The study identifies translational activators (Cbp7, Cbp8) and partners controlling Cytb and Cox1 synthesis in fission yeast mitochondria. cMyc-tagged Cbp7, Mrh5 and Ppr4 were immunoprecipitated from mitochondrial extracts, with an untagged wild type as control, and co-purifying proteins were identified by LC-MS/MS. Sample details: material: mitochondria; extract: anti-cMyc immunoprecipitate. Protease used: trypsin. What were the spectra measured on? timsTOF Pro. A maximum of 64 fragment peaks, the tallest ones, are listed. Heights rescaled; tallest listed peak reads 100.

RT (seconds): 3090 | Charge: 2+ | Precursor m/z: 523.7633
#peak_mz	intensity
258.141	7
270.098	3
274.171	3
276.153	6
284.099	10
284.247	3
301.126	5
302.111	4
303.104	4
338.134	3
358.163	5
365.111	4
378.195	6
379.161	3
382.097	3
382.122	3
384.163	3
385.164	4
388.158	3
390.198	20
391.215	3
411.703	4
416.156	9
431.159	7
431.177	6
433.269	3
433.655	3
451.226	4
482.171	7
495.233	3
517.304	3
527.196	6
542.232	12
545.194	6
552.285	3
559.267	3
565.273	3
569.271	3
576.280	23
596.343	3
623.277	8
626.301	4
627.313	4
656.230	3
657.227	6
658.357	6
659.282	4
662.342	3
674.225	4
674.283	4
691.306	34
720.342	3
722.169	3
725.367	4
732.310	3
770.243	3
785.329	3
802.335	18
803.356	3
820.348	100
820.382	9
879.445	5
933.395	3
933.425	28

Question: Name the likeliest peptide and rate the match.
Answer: LIEDWNEK 99%

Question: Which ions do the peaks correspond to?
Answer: y2-H2O (258.14), y2 (276.15), DW internal (302.11), IED internal (358.16), y3 (390.20), DWN internal (416.16), EDW internal (431.16), y4 (576.28), y5-NH3 (674.28), y5 (691.31), y6-H2O (802.34), y6 (820.35), y7 (933.43)

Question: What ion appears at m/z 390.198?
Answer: The peak at m/z 390.198 is the ion y3, which here means the last 3 residues (NEK), charge 1+.

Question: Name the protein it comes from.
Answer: Mitochondrial import inner membrane translocase subunit tim50 (tim50, O13636), residues 351 to 358.